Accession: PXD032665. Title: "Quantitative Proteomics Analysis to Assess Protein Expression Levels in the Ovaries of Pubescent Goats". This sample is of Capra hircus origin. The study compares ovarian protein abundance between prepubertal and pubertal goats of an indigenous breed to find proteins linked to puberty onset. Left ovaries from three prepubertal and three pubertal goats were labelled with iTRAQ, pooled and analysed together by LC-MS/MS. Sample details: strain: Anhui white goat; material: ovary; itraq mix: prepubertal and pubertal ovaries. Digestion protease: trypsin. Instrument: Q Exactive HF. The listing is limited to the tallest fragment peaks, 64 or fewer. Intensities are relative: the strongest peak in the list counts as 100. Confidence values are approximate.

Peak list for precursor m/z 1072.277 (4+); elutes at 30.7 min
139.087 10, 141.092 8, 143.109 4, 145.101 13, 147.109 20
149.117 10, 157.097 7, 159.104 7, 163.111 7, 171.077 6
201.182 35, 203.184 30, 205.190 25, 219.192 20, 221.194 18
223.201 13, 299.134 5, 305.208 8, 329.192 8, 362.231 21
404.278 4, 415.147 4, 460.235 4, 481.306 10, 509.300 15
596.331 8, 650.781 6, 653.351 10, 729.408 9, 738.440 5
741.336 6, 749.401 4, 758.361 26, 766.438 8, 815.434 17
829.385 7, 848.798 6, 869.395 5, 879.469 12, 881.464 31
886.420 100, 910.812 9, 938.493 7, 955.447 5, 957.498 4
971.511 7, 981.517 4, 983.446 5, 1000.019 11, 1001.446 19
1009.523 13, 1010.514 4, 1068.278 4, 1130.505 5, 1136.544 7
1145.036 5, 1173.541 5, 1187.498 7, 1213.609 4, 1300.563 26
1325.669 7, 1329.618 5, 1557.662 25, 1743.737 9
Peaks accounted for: none made
Top candidate: no confident match